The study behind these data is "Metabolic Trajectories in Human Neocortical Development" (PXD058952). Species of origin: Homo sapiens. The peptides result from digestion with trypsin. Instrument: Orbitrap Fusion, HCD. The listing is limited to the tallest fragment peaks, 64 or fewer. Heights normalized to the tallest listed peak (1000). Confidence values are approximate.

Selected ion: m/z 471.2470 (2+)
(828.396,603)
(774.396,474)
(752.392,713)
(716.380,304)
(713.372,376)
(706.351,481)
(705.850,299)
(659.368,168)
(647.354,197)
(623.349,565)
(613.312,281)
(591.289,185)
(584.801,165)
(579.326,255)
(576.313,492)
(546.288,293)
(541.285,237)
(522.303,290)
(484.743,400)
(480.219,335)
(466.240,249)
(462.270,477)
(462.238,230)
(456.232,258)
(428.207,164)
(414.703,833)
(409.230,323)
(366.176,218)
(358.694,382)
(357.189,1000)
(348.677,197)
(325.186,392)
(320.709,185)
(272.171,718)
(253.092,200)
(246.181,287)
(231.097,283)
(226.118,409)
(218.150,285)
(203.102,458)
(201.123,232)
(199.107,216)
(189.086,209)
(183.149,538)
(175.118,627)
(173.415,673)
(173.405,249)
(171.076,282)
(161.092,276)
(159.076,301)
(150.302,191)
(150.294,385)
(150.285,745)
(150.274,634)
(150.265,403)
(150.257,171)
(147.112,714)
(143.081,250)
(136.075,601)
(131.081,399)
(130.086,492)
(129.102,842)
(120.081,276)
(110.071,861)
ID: IDHNPFAK 99%
Elemental formula: C43H64N12O12; Explained intensity: 34%; Precursor neutral mass: 940.479 Da
Fragment assignments: 110.07 imm(H), 120.08 imm(F), 129.10 y1-H2O, 130.09 y1-NH3, 147.11 y1, 201.12 a2, 218.15 y2, 348.68 y6-NH3++, 357.19 y6++, 366.18 b3, 414.70 y7++, 462.24 precursor-H2O++, 462.27 y4, 480.22 b4, 576.31 y5, 713.37 y6, 828.40 y7